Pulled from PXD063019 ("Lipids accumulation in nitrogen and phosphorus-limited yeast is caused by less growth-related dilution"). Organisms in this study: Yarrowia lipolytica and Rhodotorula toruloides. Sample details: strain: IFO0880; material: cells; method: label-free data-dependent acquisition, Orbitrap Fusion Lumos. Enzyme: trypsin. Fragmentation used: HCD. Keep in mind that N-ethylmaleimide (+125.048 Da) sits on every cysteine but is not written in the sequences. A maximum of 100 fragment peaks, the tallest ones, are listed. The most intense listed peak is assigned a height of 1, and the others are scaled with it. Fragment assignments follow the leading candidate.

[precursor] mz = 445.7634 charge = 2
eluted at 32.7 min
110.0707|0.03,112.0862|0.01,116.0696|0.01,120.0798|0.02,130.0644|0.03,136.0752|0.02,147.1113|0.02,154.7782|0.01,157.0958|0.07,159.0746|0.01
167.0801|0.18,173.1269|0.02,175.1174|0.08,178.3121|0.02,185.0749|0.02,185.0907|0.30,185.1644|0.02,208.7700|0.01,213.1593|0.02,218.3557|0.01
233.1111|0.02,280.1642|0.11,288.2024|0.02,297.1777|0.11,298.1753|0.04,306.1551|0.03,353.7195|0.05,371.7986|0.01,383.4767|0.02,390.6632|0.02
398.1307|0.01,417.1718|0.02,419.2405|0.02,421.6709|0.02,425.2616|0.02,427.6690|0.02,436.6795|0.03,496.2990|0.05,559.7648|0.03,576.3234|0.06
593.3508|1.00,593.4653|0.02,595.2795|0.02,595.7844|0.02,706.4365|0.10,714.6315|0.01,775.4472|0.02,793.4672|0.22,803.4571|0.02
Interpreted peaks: y1 +R = 175.1174, y2 +L = 288.2024, y3 +H = 425.2616, y4 +A = 496.2990, y5 +P = 593.3508, y5++ = 297.1777, y6 +I = 706.4365, y6++ = 353.7195, y7 +S = 793.4672, b2 +PS = 185.0907, b3 +I = 298.1753, y5-NH3 = 576.3234, y7-H2O = 775.4472, b2-H2O = 167.0801, b3-H2O = 280.1642, a2 = 157.0958, internal PAH = 306.1551, internal IPAH = 419.2405, imm. H = 110.0707, imm. R-NH3 = 112.0862
Putative peptide: PSIPAHLR, 99%
Molecular formula: C40H67N13O10; Protein's organism: Rhodotorula toruloides; Neutral mass: 889.512 Da